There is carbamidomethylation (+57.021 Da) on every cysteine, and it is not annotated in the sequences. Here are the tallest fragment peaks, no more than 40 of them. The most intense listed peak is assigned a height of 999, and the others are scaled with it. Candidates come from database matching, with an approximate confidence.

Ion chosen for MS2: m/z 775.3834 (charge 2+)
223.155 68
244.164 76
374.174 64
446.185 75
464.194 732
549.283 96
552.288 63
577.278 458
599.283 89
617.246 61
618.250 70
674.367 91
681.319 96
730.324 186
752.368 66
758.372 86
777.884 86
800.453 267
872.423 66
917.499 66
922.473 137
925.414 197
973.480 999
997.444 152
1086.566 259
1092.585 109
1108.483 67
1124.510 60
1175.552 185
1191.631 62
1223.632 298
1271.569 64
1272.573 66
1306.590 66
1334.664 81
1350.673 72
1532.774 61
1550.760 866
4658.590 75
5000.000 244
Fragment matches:
mz,ion
244.164,y(2)
674.367,y(5)
973.480,y(8)
1086.566,y(9)
1223.632,y(10)
464.194,b(3)
577.278,b(4)
1175.552,b(9)
1306.590,b(10)
446.185,b(3)-18
549.283,a(4)
599.283,internal PSDWL
730.324,internal PSDWLM
Match: YYHIPSDWLMPK
Reliability: 99%
Mods: none
Chemical formula: C75H104N16O18S
Error: +5.6 ppm
Neutral mass: 1548.752 Da

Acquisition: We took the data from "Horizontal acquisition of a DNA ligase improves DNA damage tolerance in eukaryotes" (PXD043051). Origin (species): Adineta vaga. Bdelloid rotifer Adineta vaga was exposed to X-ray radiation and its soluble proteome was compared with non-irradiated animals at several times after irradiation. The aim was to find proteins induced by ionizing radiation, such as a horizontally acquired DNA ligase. The sample: material: whole animal soluble protein extract. Proteins were subjected to digestion with trypsin. The instrument in this experiment was timsTOF Pro.